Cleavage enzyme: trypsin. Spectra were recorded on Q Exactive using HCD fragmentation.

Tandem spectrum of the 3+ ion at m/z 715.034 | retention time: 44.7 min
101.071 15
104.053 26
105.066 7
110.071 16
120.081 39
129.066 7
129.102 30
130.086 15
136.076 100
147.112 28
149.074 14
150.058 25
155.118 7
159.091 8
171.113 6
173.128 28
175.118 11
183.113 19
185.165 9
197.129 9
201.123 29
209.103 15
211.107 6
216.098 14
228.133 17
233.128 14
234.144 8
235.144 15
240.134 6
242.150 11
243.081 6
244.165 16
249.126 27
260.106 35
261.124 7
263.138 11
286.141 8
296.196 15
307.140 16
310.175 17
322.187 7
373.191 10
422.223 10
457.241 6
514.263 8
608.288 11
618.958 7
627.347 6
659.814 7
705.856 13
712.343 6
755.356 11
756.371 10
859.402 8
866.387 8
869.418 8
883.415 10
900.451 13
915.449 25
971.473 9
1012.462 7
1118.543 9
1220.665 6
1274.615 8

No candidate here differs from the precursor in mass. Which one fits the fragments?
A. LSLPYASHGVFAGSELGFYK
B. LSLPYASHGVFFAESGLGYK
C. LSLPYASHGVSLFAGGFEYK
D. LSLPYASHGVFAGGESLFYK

A

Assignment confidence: 0.99
Labelled peaks: 101.071 -> internal AG-CO, 110.071 -> immonium H, 120.081 -> immonium F, 129.066 -> internal AG, 129.102 -> y1-H2O, 130.086 -> y1-NH3, 136.076 -> immonium Y, 147.112 -> y1, 171.113 -> internal LG, 173.128 -> a2, 183.113 -> b2-H2O, 201.123 -> b2, 216.098 -> internal AGS, 233.128 -> internal PY-CO, 249.126 -> y4-NH3++, 261.124 -> internal PY, 296.196 -> b3-H2O, 310.175 -> y2, 422.223 -> y7++, 457.241 -> y3, 514.263 -> y4, 627.347 -> y5, 883.415 -> y8-NH3, 900.451 -> y8, 915.449 -> y17++, 971.473 -> y9, 1118.543 -> y10